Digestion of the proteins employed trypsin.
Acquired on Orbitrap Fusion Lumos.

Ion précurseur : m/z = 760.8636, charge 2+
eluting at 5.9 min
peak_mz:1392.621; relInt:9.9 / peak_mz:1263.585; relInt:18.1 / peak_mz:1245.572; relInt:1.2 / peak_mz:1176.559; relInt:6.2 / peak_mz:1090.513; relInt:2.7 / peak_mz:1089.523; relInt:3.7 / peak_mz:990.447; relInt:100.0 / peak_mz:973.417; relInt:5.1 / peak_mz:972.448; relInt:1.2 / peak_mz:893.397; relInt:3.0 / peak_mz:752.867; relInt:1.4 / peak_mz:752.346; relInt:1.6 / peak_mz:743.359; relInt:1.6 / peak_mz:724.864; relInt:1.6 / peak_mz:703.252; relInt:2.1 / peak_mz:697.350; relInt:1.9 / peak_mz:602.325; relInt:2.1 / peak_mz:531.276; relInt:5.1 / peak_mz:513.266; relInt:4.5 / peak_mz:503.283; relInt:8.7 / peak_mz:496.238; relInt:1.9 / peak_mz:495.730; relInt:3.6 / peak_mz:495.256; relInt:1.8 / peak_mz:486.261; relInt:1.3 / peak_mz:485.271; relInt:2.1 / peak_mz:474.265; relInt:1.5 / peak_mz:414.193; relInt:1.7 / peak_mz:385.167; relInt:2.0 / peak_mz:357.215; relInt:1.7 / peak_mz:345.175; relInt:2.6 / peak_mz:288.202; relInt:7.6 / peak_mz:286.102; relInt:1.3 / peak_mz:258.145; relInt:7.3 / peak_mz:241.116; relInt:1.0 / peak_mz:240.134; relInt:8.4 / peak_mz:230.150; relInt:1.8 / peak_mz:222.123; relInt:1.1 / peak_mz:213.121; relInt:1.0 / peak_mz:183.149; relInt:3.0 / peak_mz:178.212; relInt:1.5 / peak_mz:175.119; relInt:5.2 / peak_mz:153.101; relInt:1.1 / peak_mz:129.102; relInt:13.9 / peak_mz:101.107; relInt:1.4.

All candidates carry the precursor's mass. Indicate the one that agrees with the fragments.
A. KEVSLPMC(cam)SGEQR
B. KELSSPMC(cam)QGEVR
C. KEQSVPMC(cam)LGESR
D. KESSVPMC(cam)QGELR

Selected: D, KESSVPMC(cam)QGELR. Ion types: b and y; matched: 6 for A, 4 for B, 4 for C and 14 for D.

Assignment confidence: 99%
Fragment ions: 175.119 [y1], 288.202 [y2], 474.265 [y4], 602.325 [y5], 893.397 [y7], 990.447 [y8], 495.730 [y8 2+], 1089.523 [y9], 1176.559 [y10], 1263.585 [y11], 1392.621 [y12], 258.145 [b2], 345.175 [b3], 531.276 [b5], 972.448 [y8-H2O], 973.417 [y8-NH3], 1245.572 [y11-H2O], 240.134 [b2-H2O], 241.116 [b2-NH3], 414.193 [b4-H2O], 513.266 [b5-H2O], 101.107 [a1], 230.150 [a2], 503.283 [a5], 752.346 [p-NH3 2+], 703.252 [internal-PMC(cam)QGE]